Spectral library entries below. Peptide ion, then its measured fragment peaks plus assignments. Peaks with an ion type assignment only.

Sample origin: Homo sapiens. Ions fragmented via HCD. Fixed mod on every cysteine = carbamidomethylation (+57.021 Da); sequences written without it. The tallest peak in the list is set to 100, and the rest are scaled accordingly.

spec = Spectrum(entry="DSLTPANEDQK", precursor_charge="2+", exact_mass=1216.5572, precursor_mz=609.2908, mz_array=[129.103, 130.087, 141.103, 147.114, 169.098, 173.130, 175.073, 185.056, 187.145, 201.124, 203.067, 215.140, 244.095, 257.162, 258.146, 270.146, 275.173, 283.143, 284.163, 288.157, 298.141, 302.171, 316.152, 384.192, 390.200, 399.189, 401.193, 412.187, 417.200, 451.716, 519.242, 527.212, 633.288, 655.271, 704.326, 783.368, 801.378, 902.423], intensity_array=[11, 5, 3, 9, 4, 3, 10, 5, 7, 4, 16, 17, 5, 6, 12, 8, 12, 4, 3, 4, 54, 4, 19, 3, 6, 11, 21, 7, 26, 6, 5, 17, 11, 4, 9, 4, 100, 17], ann=["y1-H2O", "y1-NH3", "int. PA-CO", "y1", "int. PA", "int. SL-CO", "a2", "b2-H2O", "int. LT-CO", "int. SL", "b2", "int. LT", "int. NE", "y2-H2O", "y2-NH3", "int. TPA", "y2", "int. PAN", "int. SLT-H2O", "a3", "b3-H2O", "int. SLT", "b3", "int. TPAN", "y3", "b4-H2O", "y7 2+", "int. PANE", "b4", "y8 2+", "y4", "int. PANED", "y5", "int. PANEDQ", "y6", "y7-H2O", "y7", "y8"])
ID confidence: 0.99

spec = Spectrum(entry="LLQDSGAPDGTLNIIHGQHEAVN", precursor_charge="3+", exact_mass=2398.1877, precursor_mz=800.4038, mz_array=[101.072, 110.072, 133.061, 199.181, 227.176, 232.129, 260.088, 313.114, 331.125, 355.234, 357.177, 444.209, 557.294, 569.268, 598.283, 751.888, 754.348, 848.923, 849.421, 857.929, 891.408, 921.957, 956.962, 965.475, 1004.487, 1014.477, 1022.990, 1078.509, 1231.619], intensity_array=[52, 15, 19, 100, 45, 11, 12, 11, 25, 19, 13, 11, 12, 14, 11, 12, 17, 10, 31, 79, 36, 17, 15, 16, 20, 14, 17, 12, 14], ann=["Imm-Q", "Imm-H", "y1", "a2", "b2", "y2", "int. DSG", "int. QDS-H2O", "int. QDS", "b3", "int. LQD", "int. LQDS", "b5", "y5", "int. PDGTLN", "y14 2+", "y7", "y16-H2O 2+", "y16-NH3 2+", "y16 2+", "y8", "y18 2+", "y19-NH3 2+", "y19 2+", "y9", "y20-NH3 2+", "y20 2+", "y21-NH3 2+", "y11"])
ID confidence: 0.99

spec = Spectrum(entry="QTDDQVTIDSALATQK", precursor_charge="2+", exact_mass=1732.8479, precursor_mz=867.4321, mz_array=[129.103, 130.087, 147.113, 212.103, 213.086, 230.114, 258.145, 275.171, 359.120, 376.219, 442.158, 443.140, 447.259, 460.168, 560.344, 570.216, 571.203, 669.288, 670.273, 718.406, 833.450, 858.437, 883.423, 946.518, 1047.572, 1146.637], intensity_array=[36, 21, 32, 11, 17, 12, 12, 23, 10, 38, 36, 42, 38, 29, 26, 10, 12, 10, 21, 29, 52, 23, 9, 30, 100, 33], ann=["y1-H2O", "y1-NH3", "y1", "b2-H2O", "b2-NH3", "b2", "y2-NH3", "y2", "int. DDQ", "y3", "b4-H2O", "b4-NH3", "y4", "b4", "y5", "b5-H2O", "b5-NH3", "b6-H2O", "b6-NH3", "y7", "y8", "precursor-H2O 2+", "b8-H2O", "y9", "y10", "y11"])
ID confidence: 0.99